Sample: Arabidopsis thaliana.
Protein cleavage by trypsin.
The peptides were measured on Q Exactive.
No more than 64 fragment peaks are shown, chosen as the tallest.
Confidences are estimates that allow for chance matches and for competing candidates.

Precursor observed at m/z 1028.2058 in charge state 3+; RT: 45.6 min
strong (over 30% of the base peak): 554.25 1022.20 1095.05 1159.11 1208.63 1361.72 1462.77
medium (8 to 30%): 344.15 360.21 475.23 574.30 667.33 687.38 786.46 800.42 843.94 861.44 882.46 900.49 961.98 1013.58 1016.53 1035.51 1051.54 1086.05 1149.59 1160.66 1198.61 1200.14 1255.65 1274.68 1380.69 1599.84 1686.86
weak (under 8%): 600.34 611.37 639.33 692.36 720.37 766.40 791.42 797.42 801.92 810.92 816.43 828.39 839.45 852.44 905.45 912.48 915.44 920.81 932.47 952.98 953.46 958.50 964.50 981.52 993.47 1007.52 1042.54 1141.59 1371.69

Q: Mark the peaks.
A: y4 (475.23) | b5 (554.25) | y5 (574.30) | a6 (639.33) | b6 (667.33) | y6 (687.38) | b7 (766.40) | y7 (786.46) | y14-H2O++ (791.42) | y14++ (800.42) | b15-H2O++ (801.92) | b15++ (810.92) | y15++ (843.94) | b16-H2O++ (852.44) | b16++ (861.44) | y8 (900.49) | b18-H2O++ (952.98) | b18-NH3++ (953.46) | b18++ (961.98) | y17++ (964.50) | b9 (981.52) | y9 (1013.58) | p-H2O+++ (1022.20) | b19++ (1035.51) | y19-H2O++ (1042.54) | y19++ (1051.54) | y20-H2O++ (1086.05) | y20++ (1095.05) | y21++ (1159.11) | b22++ (1198.61) | y22-NH3++ (1200.14) | y22++ (1208.63) | y11 (1274.68) | y12 (1361.72) | y25-NH3++ (1371.69) | y13 (1462.77) | y14 (1599.84) | y15 (1686.86)

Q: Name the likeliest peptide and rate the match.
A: (-17.03)-QVIDDIVKSSSLQSHTSNFLNVLVDANR (prob. 0.99)

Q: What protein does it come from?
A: ATP synthase subunit delta, chloroplastic (ATPD, Q9SSS9), residues 104 to 131.

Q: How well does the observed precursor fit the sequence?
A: The m/z should be 1028.1983 in theory, so the error is +7.3 ppm.